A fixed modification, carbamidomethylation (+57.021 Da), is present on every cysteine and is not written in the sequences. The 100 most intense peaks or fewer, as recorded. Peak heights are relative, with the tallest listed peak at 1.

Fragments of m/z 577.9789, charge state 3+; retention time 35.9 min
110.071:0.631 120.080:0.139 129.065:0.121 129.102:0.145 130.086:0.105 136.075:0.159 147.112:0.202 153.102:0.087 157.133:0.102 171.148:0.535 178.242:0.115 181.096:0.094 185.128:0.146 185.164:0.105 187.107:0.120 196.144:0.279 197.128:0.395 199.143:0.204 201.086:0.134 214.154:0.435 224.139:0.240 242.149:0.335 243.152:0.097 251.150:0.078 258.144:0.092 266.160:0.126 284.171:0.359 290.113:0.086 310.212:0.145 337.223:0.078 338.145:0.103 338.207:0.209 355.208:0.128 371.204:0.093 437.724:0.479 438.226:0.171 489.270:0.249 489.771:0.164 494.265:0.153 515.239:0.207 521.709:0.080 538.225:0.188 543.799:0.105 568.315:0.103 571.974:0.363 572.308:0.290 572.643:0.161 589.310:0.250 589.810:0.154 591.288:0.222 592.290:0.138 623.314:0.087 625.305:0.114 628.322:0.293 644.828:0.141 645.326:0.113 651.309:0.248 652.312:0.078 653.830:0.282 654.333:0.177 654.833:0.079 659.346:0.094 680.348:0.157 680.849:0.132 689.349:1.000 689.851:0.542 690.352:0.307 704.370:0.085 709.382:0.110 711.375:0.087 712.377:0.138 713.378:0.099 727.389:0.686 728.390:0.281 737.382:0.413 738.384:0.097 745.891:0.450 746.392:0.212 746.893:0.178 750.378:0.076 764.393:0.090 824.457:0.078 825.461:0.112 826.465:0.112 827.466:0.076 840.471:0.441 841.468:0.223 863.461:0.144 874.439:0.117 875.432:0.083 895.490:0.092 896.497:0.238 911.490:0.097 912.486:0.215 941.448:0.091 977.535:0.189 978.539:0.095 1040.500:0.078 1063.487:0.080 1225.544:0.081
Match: QLIAEAEHIVICAHK (high, 99%)
PTMs: only the fixed ones | Theoretical neutral mass: 1730.9138 Da | Mass error: +0.6 ppm | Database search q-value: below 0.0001
Assignments: imm H = 110.071; y(1)-H2O = 129.102; y(1)-NH3 = 130.086; y(1) = 147.112; IA-CO internal = 157.133; IA internal = 185.128; AE internal = 201.086; a(2) = 214.154; b(2)-H2O = 224.139; b(2) = 242.149; b(2) isotope = 243.152; HI internal = 251.150; y(2)-H2O = 266.160; y(2) = 284.171; b(3)-H2O = 337.223; AEH internal = 338.145; b(3)-NH3 = 338.207; y(3) = 355.208; b(8)-H2O++ = 437.724; b(8)-H2O++ isotope = 438.226; y(8)++ = 489.270; y(8)++ isotope = 489.771; b(9)-H2O++ = 494.265; y(4) = 515.239; b(10)-H2O++ = 543.799; precursor-H2O+++ = 571.974; precursor-H2O+++ isotope = 572.308; precursor-H2O+++ 2nd isotope = 572.643; y(10)++ = 589.310; y(10)++ isotope = 589.810; y(5) = 628.322; y(11)-H2O++ = 644.828; y(11)-H2O++ isotope = 645.326; y(11)++ = 653.830; y(11)++ isotope = 654.333; y(11)++ 2nd isotope = 654.833; y(12)++ = 689.349; y(12)++ isotope = 689.851; y(12)++ 2nd isotope = 690.352; y(6) = 727.389; y(6) isotope = 728.390; b(7)-H2O = 737.382; b(7)-H2O isotope = 738.384; y(13)++ = 745.891; y(13)++ isotope = 746.392; y(13)++ 2nd isotope = 746.893; y(7) = 840.471; y(7) isotope = 841.468; b(8)-H2O = 874.439; b(8)-NH3 = 875.432; y(8) = 977.535; y(8) isotope = 978.539

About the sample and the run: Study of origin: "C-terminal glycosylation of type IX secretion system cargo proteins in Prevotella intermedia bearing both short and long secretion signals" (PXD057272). Sample: Prevotella intermedia ATCC 25611 = DSM 20706. Recorded for this sample: strain: ATCC 25611; medium: brain-heart infusion and tryptic soy broth with hemin, vitamin K and cysteine; time: 24 h growth. Enzyme used for proteolysis: trypsin. The instrument was Orbitrap Fusion Lumos.